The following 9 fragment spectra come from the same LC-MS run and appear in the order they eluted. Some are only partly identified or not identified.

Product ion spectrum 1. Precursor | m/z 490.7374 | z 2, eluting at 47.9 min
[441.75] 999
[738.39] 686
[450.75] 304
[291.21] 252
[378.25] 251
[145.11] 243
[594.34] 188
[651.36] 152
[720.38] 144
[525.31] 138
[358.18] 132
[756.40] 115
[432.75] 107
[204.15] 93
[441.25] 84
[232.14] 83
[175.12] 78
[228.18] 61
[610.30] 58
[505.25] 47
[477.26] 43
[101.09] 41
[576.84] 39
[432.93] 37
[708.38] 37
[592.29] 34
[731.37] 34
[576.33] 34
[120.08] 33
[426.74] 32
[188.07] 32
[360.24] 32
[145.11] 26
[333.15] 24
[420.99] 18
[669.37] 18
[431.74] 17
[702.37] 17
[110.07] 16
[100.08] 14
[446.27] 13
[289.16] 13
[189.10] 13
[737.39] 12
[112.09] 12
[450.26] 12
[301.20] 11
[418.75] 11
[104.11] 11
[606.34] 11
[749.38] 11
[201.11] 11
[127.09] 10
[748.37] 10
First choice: (ac)-MSNNSNK(itraq4) [unlikely]
Peak annotations:
[441.75] 999 <n/a>
[738.39] 686 <n/a>
[450.75] 304 <n/a>
[291.21] 252 <y1>
[378.25] 251 <n/a>
[145.11] 243 <whole tag>
[594.34] 188 <n/a>
[651.36] 152 <n/a>
[720.38] 144 <y5>
[525.31] 138 <n/a>
[358.18] 132 <n/a>
[756.40] 115 <n/a>
[432.75] 107 <n/a>
[204.15] 93 <n/a>
[441.25] 84 <n/a>
[232.14] 83 <n/a>
[175.12] 78 <n/a>
[228.18] 61 <n/a>
[610.30] 58 <n/a>
[505.25] 47 <n/a>
[477.26] 43 <n/a>
[101.09] 41 <n/a>
[576.84] 39 <n/a>
[432.93] 37 <n/a>
[708.38] 37 <n/a>
[592.29] 34 <n/a>
[731.37] 34 <n/a>
[576.33] 34 <n/a>
[120.08] 33 <n/a>
[426.74] 32 <n/a>
[188.07] 32 <n/a>
[360.24] 32 <n/a>
[145.11] 26 <n/a>
[333.15] 24 <n/a>
[420.99] 18 <n/a>
[669.37] 18 <n/a>
[431.74] 17 <n/a>
[702.37] 17 <y5-H2O>
[110.07] 16 <n/a>
[100.08] 14 <n/a>
[446.27] 13 <n/a>
[289.16] 13 <n/a>
[189.10] 13 <n/a>
[737.39] 12 <n/a>
[112.09] 12 <n/a>
[450.26] 12 <n/a>
[301.20] 11 <n/a>
[418.75] 11 <n/a>
[104.11] 11 <n/a>
[606.34] 11 <y4>
[749.38] 11 <n/a>
[201.11] 11 <n/a>
[127.09] 10 <n/a>
[748.37] 10 <n/a>

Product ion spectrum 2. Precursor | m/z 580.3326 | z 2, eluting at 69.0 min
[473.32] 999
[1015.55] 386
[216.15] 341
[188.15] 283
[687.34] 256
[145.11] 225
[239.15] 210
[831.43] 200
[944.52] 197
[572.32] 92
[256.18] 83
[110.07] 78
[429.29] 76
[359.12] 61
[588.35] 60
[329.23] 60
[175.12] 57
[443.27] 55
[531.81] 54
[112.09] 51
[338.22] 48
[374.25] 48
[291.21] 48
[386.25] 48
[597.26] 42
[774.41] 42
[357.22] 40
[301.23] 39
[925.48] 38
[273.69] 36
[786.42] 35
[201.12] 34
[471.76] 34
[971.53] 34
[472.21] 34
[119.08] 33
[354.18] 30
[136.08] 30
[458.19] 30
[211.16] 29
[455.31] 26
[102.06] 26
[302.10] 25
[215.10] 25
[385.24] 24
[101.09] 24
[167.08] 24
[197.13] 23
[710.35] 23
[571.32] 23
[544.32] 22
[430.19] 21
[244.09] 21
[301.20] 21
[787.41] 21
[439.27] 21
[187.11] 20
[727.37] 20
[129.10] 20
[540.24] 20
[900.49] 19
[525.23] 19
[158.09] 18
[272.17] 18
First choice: no peptide assigned

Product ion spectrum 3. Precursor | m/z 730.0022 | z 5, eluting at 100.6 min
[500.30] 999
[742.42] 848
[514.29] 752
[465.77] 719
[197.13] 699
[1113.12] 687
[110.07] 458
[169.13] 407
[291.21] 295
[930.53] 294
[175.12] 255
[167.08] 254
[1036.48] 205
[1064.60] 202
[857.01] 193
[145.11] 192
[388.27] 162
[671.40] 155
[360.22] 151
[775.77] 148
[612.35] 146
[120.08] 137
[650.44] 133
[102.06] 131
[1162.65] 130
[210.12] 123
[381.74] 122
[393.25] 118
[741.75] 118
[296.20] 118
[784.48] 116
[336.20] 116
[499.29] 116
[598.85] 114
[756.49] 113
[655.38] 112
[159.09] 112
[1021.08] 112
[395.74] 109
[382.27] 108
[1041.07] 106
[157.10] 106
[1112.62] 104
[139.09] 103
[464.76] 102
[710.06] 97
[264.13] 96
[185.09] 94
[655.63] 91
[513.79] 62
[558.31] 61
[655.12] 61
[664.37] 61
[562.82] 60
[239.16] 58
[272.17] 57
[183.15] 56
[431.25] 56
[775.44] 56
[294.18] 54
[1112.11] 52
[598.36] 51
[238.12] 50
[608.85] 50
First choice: none found

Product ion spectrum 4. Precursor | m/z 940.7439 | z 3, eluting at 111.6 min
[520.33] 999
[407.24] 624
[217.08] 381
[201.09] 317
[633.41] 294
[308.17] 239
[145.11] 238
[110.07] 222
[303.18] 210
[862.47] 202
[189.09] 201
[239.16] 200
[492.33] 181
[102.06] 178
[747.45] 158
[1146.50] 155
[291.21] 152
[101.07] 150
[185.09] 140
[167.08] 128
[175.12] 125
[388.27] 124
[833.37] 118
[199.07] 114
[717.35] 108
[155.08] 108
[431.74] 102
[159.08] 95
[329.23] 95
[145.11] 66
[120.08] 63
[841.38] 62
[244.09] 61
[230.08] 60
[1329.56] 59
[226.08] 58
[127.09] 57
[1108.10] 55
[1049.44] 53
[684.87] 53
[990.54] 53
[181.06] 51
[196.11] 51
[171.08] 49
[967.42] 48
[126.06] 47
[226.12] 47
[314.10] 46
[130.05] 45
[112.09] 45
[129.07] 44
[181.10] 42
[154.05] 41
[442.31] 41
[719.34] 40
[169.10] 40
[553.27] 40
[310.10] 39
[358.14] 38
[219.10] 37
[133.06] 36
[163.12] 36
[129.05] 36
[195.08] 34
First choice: no confident match

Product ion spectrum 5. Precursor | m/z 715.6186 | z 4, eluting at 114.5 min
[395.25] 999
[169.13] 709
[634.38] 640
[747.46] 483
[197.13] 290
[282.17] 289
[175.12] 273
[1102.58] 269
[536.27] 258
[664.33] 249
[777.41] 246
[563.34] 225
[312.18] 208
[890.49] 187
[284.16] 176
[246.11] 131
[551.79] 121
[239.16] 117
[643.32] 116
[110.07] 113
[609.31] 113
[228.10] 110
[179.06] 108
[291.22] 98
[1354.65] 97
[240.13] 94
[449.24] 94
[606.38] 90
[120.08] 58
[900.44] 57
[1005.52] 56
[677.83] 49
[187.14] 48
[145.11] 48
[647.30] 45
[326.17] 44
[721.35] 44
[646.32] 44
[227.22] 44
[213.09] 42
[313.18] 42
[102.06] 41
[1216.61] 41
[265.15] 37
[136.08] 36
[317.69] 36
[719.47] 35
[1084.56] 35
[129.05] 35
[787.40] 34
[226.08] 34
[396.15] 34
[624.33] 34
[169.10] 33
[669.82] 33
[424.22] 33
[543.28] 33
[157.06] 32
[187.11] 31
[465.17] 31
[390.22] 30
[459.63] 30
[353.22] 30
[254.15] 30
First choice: no reliable match

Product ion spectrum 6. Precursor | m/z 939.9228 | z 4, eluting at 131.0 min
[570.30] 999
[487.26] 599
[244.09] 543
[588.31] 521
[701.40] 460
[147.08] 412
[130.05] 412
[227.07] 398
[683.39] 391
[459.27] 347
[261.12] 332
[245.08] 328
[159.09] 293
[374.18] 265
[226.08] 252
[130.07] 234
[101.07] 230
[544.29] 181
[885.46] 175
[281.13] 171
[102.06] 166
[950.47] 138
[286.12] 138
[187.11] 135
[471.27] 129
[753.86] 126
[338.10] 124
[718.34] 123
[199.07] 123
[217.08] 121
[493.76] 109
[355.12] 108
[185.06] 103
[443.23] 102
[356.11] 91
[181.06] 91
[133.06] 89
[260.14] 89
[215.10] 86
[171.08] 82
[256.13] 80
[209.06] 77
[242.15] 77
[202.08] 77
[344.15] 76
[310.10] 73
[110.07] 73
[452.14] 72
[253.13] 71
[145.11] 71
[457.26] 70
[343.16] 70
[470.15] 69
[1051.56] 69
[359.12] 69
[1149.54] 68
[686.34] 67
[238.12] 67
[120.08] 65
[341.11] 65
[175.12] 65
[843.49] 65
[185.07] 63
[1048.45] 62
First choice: unassigned

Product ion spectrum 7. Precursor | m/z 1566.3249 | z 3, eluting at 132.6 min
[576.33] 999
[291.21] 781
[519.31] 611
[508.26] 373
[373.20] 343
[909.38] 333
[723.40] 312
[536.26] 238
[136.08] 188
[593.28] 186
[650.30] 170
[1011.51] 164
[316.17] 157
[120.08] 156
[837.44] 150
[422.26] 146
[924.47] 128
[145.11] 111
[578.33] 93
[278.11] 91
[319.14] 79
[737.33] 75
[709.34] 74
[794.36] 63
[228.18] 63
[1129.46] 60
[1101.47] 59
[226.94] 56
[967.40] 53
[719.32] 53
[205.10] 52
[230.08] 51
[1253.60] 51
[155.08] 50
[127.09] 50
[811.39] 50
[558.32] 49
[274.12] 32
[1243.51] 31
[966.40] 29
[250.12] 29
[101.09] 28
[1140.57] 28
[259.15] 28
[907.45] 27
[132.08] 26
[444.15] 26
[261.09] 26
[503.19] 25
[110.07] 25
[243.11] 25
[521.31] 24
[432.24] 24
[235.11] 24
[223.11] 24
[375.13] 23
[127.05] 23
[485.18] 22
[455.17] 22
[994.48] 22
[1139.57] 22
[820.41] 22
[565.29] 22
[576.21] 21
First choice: not identified

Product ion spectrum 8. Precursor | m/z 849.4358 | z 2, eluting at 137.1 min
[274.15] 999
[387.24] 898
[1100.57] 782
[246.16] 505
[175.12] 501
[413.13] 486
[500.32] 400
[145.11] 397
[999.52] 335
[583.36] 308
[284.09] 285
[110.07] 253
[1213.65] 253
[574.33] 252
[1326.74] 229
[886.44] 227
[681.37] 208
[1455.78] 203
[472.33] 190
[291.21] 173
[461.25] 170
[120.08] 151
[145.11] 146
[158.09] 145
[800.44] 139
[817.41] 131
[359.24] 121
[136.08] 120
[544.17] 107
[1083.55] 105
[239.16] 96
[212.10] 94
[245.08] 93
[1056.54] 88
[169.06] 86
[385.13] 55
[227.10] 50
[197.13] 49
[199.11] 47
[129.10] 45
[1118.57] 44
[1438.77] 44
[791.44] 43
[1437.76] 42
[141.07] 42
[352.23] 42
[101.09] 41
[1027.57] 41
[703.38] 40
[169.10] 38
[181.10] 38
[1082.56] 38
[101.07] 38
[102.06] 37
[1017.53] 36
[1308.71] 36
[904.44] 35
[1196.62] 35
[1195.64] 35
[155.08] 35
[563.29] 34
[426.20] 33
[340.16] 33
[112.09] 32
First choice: (itraq4)-QLLT(ph)LSNELSQAR via the M+1 peak [probable]
Bond coverage: 8 of 12
Order not shown by the fragments: Q1-T4, S10-Q11
Peak annotations:
[274.15] 999 <n/a>
[387.24] 898 <n/a>
[1100.57] 782 <y10-H3PO4>
[246.16] 505 <y2>
[175.12] 501 <y1>
[413.13] 486 <n/a>
[500.32] 400 <n/a>
[145.11] 397 <whole tag>
[999.52] 335 <y9-H2O>
[583.36] 308 <n/a>
[284.09] 285 <n/a>
[110.07] 253 <n/a>
[1213.65] 253 <y11-H3PO4>
[574.33] 252 <y5>
[1326.74] 229 <y12-H3PO4>
[886.44] 227 <y8-H2O>
[681.37] 208 <n/a>
[1455.78] 203 <n/a>
[472.33] 190 <n/a>
[291.21] 173 <n/a>
[461.25] 170 <y4>
[120.08] 151 <n/a>
[145.11] 146 <n/a>
[158.09] 145 <y1-NH3>
[800.44] 139 <n/a>
[817.41] 131 <y7>
[359.24] 121 <n/a>
[136.08] 120 <n/a>
[544.17] 107 <n/a>
[1083.55] 105 <n/a>
[239.16] 96 <n/a>
[212.10] 94 <n/a>
[245.08] 93 <n/a>
[1056.54] 88 <n/a>
[169.06] 86 <n/a>
[385.13] 55 <n/a>
[227.10] 50 <n/a>
[197.13] 49 <n/a>
[199.11] 47 <n/a>
[129.10] 45 <n/a>
[1118.57] 44 <n/a>
[1438.77] 44 <n/a>
[791.44] 43 <n/a>
[1437.76] 42 <n/a>
[141.07] 42 <n/a>
[352.23] 42 <n/a>
[101.09] 41 <n/a>
[1027.57] 41 <n/a>
[703.38] 40 <y6>
[169.10] 38 <n/a>
[181.10] 38 <n/a>
[1082.56] 38 <n/a>
[101.07] 38 <Q immonium>
[102.06] 37 <E immonium>
[1017.53] 36 <y9>
[1308.71] 36 <n/a>
[904.44] 35 <y8>
[1196.62] 35 <n/a>
[1195.64] 35 <n/a>
[155.08] 35 <n/a>
[563.29] 34 <n/a>
[426.20] 33 <n/a>
[340.16] 33 <n/a>
[112.09] 32 <R-NH3 immonium>

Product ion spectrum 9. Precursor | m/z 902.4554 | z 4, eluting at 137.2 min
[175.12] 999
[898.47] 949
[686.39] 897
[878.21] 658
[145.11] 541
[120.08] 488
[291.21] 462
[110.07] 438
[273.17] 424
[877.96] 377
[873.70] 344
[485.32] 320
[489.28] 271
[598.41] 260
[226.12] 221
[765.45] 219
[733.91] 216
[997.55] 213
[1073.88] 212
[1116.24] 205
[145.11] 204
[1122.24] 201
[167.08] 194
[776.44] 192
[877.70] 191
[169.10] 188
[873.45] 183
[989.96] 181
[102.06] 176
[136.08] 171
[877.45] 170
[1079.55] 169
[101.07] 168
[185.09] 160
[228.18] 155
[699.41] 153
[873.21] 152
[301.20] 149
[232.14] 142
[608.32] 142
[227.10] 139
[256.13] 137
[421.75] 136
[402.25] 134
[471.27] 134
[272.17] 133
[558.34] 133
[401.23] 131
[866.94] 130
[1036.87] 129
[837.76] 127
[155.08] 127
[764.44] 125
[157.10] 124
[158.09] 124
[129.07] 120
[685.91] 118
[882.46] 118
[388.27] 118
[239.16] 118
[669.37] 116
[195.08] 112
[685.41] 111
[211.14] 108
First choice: unknown

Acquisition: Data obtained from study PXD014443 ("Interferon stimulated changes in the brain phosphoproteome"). The sample was prepared from Mus musculus. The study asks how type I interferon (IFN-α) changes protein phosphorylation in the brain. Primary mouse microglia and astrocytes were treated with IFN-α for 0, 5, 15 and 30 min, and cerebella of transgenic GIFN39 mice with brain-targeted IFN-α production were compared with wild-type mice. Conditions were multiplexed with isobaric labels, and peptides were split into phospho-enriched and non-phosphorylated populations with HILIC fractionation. Sample details: material: primary astrocytes; extract: singly phosphorylated peptides; fraction: 2. Proteolytic enzyme: trypsin. These spectra were measured on Q Exactive.